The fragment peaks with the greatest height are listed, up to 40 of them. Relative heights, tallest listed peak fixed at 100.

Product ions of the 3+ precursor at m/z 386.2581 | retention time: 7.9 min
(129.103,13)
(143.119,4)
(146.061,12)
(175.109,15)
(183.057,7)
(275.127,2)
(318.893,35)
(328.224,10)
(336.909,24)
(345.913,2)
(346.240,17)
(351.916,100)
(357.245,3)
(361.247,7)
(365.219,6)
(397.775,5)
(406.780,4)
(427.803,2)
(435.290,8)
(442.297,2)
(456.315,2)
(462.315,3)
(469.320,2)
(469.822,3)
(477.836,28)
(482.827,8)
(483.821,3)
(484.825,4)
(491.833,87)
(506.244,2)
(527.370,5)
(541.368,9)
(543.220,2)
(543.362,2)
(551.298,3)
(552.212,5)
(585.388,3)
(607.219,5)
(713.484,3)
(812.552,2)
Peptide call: AKRTKKVGIVG
Posterior probability: 99%
Mods: none
Calculated monoisotopic mass: 1155.7452 Da
Mass error: +6.3 ppm
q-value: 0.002
Protein match: Large ribosomal subunit protein eL43 (RPL37A, P61513)
Position in protein: 2-12
Taxon: Homo sapiens
Annotation: 175.109 = y2 | 357.245 = b6^2 | 397.775 = b7-H2O^2 | 406.780 = b7^2 | 435.290 = b8^2 | 482.827 = b9-H2O^2 | 491.833 = b9^2 | 541.368 = b10^2 | 543.362 = y10^2 | 585.388 = b5 | 713.484 = b6 | 812.552 = b7

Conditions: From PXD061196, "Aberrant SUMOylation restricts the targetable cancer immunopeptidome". The sample under study is from Homo sapiens. Conditions of this sample: strain: Karpas-1106P; material: cells (cell line); health: primary mediastinal large B-cell lymphoma; extract: HLA class-I bound peptides (W6/32 immunopurification). Protease: none. Data were collected with HCD fragmentation on Q Exactive.